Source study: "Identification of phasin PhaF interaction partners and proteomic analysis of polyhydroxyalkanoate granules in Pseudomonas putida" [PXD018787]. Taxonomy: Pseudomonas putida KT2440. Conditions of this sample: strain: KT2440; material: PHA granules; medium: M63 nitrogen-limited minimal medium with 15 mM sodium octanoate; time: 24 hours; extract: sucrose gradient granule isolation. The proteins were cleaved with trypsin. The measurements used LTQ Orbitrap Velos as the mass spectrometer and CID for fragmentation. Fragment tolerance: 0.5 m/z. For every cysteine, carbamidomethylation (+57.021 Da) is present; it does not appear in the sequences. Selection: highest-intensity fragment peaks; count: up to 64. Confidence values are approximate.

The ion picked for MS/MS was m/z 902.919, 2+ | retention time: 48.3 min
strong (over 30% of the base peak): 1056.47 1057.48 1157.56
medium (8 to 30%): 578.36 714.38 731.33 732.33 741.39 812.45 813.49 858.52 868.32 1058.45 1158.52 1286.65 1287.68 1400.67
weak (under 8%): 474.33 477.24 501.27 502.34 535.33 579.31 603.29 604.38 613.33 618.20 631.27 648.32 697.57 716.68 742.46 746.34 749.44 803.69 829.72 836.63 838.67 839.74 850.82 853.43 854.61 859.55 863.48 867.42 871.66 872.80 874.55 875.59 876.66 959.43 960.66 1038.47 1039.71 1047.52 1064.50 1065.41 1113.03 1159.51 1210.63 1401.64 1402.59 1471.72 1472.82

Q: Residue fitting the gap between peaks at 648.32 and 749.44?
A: Observed difference: 101.12. Matching residue: threonine (T). Residue mass: 101.05.

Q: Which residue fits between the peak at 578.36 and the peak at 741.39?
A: The distance between the peaks is 163.03, which fits the residue mass of tyrosine (Y), 163.06.

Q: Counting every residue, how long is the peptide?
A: It contains 17 residues.

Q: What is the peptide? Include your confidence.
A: IGYANETPFAYTGTDGK
Reliability: 0.99

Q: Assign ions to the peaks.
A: 477.24 y5, 578.36 y6, 741.39 y7, 812.45 y8, 959.43 y9, 1056.47 y10, 1157.56 y11, 1286.65 y12, 1400.67 y13, 1471.72 y14, 648.32 b6, 749.44 b7, 1064.50 b10, 1038.47 y10-H2O, 501.27 b5-H2O, 502.34 b5-NH3, 631.27 b6-NH3, 731.33 b7-H2O, 732.33 b7-NH3, 1047.52 b10-NH3, 1210.63 b11-NH3, 742.46 y7 M+1, 1057.48 y10 M+1, 1158.52 y11 M+1, 1287.68 y12 M+1, 1401.64 y13 M+1, 1472.82 y14 M+1

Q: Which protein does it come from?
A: Amino acid ABC transporter, periplasmic amino acid-binding protein (PP_4428, Q88EM6), residues 44 to 60.

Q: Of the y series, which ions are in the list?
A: y5, y6, y7, y8, y9, y10, y11, y12, y13 and y14.

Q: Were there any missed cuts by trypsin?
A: None were missed.

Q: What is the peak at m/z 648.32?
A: Ion: b6. m/z: 648.32. Corresponds to the first 6 residues (IGYANE), charge 1+.